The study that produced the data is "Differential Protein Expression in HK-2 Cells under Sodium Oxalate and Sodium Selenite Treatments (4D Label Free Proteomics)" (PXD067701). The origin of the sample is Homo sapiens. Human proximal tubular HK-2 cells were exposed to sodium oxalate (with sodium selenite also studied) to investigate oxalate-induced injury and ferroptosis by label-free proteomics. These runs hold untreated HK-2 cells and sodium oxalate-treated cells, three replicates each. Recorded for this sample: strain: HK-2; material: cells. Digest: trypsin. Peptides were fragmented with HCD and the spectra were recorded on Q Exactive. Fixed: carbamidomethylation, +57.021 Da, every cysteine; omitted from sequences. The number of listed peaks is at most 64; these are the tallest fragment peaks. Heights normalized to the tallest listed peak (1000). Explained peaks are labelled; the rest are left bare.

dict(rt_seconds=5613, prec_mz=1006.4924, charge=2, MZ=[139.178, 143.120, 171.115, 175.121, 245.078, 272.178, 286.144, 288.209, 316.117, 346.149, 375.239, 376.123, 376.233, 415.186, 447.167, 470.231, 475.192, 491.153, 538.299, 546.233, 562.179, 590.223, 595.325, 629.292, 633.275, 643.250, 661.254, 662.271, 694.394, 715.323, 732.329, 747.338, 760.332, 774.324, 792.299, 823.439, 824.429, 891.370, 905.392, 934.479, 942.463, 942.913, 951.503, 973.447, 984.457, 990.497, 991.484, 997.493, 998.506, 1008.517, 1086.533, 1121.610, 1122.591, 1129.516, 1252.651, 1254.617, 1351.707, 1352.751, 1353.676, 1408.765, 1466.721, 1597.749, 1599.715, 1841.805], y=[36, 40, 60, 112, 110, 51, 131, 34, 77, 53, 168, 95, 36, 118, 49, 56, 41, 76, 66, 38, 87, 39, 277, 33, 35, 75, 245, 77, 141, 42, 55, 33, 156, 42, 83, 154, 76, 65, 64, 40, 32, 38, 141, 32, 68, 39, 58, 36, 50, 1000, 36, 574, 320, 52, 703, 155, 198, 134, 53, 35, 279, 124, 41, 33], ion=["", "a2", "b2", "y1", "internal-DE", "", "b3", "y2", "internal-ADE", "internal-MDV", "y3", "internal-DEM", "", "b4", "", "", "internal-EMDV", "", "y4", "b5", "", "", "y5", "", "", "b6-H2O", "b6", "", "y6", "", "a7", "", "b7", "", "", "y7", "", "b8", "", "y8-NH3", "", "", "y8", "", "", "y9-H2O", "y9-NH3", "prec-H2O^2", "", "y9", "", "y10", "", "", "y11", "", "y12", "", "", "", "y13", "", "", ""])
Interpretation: VADEMDVMLGQEVGYSIR
Confidence: very strong, 99%
Alternatives: n/a
Mods: none | Explained intensity: 72% | Cleavages seen: 16 of 17 | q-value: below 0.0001 | From protein: ATP-dependent RNA helicase DHX15 (DHX15, O43143) | Location: 205-222 | Order not fixed by the main ion series: V1-A2